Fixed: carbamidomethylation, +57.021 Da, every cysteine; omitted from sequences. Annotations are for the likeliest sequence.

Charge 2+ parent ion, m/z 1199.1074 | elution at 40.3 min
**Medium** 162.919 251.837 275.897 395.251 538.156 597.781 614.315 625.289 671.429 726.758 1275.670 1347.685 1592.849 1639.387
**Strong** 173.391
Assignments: y6 = 671.429; y12 = 1275.670; y15 +FVA = 1592.849
First choice: YGLGADEVFVAAAFADEGPTIKR [0.60]; else anything else [0.40]
Neutral mass: 2396.200 Da

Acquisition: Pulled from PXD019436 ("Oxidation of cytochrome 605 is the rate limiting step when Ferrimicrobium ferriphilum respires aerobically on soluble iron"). Species sampled: Ferrimicrobium acidiphilum DSM 19497. The proteins underwent trypsin digestion. The instrument was Orbitrap Fusion, and the fragmentation method was HCD.